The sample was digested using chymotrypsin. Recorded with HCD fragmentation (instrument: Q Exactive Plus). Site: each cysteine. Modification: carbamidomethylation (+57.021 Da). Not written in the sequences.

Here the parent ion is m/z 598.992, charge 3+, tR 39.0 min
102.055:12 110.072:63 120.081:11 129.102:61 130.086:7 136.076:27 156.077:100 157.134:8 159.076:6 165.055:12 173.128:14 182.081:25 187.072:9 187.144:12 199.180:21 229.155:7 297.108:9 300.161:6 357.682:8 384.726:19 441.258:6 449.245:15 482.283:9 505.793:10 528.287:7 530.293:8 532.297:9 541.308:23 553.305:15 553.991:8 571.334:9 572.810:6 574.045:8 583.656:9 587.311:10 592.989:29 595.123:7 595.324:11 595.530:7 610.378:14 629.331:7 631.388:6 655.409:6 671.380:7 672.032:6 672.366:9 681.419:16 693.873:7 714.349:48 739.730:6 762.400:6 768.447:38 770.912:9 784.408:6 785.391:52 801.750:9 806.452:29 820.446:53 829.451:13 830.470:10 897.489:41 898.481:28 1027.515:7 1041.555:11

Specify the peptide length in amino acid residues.
The peptide is 17 residues long.

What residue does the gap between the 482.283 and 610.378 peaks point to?
Delta = 128.095; match: lysine (K) (residue mass 128.095).

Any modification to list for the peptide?
No modification to report.

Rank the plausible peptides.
{"RLGNSADALESAKRAVH": "very high, 99%"}

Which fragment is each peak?
156.077 y(1)
110.072 imm. H
820.446 b(16)^2
785.391 b(8)
714.349 b(7)
897.489 y(8)
768.447 y(7)
592.989 prec-H2O^3
898.481 b(9)
541.308 y(10)^2
384.726 y(7)^2
681.419 y(6)
449.245 y(8)^2
610.378 y(5)
102.055 imm. E
505.793 y(9)^2
770.912 b(15)^2
532.297 y(10)-H2O^2
187.072 int. AD
482.283 y(4)
357.682 b(7)^2
1027.515 b(10)
528.287 b(5)
159.076 int. SA
441.258 b(4)
762.400 b(15)-NH3^2

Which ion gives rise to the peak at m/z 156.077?
m/z 156.077 is due to y(1), that is, the last residue (H), charge 1+.

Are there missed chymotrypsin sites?
Total missed: 2 (after L2 and L9).

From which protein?
Peroxisomal membrane protein 11B (PEX11B, O96011), residues 60 to 76.

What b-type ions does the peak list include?
b4, b5, b7, b8, b9, b10, b15 and b16.